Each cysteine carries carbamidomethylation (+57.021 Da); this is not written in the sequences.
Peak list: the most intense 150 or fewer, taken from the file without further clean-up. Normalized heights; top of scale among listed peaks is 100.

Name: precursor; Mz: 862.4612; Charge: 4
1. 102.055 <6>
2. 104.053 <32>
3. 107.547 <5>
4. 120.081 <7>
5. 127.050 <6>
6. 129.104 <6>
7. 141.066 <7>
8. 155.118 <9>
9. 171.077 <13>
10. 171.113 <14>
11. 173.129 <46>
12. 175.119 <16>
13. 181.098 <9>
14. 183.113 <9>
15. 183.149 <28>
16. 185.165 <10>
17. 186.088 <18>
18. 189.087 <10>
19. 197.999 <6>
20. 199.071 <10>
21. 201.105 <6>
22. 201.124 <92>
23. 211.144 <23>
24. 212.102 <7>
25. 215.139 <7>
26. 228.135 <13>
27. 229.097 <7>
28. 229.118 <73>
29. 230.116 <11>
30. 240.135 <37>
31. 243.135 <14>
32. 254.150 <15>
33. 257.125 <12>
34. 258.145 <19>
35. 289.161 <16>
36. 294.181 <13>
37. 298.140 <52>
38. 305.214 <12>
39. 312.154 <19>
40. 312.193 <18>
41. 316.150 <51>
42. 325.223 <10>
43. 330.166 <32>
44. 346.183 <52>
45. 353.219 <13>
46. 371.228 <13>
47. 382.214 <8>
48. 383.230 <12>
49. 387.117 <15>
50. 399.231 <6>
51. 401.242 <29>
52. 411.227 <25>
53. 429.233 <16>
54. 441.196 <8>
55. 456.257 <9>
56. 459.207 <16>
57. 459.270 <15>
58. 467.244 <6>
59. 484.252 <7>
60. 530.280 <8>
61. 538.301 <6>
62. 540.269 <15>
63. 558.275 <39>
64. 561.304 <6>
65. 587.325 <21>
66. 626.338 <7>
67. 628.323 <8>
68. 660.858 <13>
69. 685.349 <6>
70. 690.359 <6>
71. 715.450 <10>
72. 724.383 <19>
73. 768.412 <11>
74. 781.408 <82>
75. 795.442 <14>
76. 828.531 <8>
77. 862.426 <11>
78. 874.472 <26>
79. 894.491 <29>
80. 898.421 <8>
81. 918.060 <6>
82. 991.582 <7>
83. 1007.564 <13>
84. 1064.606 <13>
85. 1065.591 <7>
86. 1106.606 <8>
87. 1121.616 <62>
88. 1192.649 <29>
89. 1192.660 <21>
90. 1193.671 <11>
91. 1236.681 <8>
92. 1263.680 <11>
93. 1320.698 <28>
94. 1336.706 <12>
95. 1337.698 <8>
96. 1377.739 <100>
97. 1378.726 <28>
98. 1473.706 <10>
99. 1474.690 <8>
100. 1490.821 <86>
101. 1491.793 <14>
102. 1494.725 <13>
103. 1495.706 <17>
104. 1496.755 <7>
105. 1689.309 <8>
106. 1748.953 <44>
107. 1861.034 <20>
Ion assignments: y1 +R (175.119) | y3 +GG (289.161) | y4 +G (346.183) | y5 +I (459.270) | y6 +Q (587.325) | y7 +H (724.383) | y8 +G (781.408) | y9 +L (894.491) | y10 +L (1007.564) | y11 +G (1064.606) | y12 +G (1121.616) | y12^2+ (561.304) | y13 +A (1192.649) | y14 +A (1263.680) | y15 +G (1320.698) | y15^2+ (660.858) | y16 +G (1377.739) | y17 +I (1490.821) | y18^2+ +V (795.442) | y20^2+ +GT (874.472) | y21 +L (1861.034) | b2 +VE (229.118) | b3 +S (316.150) | b4 +I (429.233) | b5 +E (558.275) | b7 +PI (768.412) | b15 (1473.706) | b3-18 (298.140) | b4-18 (411.227) | b5-18 (540.269) | a2 (201.124) | a4 (401.242) | a5 (530.280) | int. TS-18 (171.077) | int. GL (171.113) | int. PI-28 (183.149) | int. QG (186.088) | int. TS (189.087) | int. PI (211.144) | int. IT (215.139) | int. IGG (228.135) | int. SGL-18 (240.135) | int. IE (243.135) | int. GGAA (257.125) | int. SGL (258.145) | int. PIT-18 (294.181) | int. ESI-18 (312.154) | int. PIT (312.193) | int. ESI (330.166) | int. SGLL (371.228) | int. ESIE (459.207) | imm. E (102.055)
First choice: VESIEPITSTQGSSGLLGTVIGGAAGGLLGHQIGGGR - 0.99
PTMs: none
Intensity explained: 70%
Bonds covered: 25 of 36
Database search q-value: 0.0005
Protein: Glycine zipper 2TM domain-containing protein (H16_A0946, Q0KD30)
Neutral mass: 3445.816 Da
Stretches of unproven order: V1-E2, P6-I7, T8-G15, G18-T19

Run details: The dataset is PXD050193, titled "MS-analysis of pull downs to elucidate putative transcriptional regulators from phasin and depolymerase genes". The material is from Cupriavidus necator H16. The proteins underwent trypsin digestion. MS used: Q Exactive HF. Peaks come from MaxQuant's processed lists, in which most multiply charged fragments are given as 1+.